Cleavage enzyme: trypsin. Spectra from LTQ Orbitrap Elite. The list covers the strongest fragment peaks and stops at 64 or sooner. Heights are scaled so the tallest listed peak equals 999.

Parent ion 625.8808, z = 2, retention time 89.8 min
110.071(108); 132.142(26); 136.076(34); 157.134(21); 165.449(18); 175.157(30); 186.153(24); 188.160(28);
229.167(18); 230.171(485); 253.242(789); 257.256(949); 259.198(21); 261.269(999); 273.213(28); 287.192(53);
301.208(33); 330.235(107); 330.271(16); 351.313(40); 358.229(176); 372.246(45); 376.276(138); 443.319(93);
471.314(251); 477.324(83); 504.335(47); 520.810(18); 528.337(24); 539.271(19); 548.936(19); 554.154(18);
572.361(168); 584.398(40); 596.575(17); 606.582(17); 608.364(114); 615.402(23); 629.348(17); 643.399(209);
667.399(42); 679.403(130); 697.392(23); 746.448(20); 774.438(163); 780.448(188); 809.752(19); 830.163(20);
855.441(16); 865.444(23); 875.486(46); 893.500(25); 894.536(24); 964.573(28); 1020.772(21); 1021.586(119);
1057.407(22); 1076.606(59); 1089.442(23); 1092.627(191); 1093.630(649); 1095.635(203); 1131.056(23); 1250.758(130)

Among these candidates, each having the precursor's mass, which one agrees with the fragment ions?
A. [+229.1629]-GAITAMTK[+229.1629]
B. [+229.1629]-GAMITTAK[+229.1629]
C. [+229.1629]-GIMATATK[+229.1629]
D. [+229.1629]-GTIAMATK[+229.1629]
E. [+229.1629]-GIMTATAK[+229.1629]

Final answer: A, [+229.1629]-GAITAMTK[+229.1629].

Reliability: 99%
Fragment annotation: 376.276 y1, 477.324 y2, 608.364 y3, 679.403 y4, 780.448 y5, 964.573 y7, 287.192 b1, 358.229 b2, 471.314 b3, 572.361 b4, 643.399 b5, 774.438 b6, 875.486 b7, 259.198 a1, 330.235 a2, 443.319 a3, 615.402 a5, 746.448 a6, 1250.758 precursor, 230.171 cleaved tag